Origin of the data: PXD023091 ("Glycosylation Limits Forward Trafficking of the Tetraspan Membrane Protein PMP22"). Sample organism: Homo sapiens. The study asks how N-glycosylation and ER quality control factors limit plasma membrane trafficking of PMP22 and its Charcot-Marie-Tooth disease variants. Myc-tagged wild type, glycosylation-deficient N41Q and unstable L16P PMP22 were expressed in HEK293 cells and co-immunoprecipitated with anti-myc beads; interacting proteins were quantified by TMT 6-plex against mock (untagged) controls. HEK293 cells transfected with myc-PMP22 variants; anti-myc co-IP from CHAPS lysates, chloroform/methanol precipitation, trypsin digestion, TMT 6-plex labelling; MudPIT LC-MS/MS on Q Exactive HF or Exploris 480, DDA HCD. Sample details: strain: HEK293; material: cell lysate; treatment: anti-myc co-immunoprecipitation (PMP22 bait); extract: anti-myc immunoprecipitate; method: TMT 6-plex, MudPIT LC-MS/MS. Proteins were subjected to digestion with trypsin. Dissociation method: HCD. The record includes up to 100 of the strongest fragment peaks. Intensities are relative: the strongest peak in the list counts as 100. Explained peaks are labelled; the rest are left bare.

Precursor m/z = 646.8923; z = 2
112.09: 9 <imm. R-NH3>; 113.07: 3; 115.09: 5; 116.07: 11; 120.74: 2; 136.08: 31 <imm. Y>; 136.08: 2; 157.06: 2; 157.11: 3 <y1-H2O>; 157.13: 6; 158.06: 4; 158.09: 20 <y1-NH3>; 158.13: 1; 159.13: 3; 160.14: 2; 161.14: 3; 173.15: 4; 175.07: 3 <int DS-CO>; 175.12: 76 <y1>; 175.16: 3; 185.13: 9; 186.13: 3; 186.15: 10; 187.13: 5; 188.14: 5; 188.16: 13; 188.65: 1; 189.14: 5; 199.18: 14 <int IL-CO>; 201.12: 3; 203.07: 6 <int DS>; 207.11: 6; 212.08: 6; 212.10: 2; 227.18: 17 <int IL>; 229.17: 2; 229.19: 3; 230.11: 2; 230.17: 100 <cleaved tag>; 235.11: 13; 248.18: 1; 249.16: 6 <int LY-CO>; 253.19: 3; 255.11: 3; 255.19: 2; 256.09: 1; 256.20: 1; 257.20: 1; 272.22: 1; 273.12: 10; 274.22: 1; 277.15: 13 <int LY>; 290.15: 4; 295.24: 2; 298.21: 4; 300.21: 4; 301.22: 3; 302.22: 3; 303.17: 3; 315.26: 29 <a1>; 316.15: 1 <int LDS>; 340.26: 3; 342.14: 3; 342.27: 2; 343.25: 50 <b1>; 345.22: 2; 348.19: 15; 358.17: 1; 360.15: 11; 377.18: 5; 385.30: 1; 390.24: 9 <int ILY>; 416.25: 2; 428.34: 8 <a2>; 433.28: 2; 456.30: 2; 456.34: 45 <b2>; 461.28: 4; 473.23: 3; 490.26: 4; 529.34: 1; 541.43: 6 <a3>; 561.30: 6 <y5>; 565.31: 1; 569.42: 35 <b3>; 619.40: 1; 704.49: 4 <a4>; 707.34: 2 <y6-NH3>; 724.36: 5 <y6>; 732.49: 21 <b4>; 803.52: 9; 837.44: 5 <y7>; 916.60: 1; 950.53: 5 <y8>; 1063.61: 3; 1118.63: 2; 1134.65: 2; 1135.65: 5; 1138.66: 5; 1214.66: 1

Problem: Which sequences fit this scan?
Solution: [TMT6plex]-LILYLDSAR
Certainty: fairly high, 95%

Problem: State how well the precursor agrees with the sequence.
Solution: Calculation gives m/z 646.8924, hence an error of -0.2 ppm.

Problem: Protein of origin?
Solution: Extended synaptotagmin-2 (ESYT2, A0FGR8), residues 538 to 546.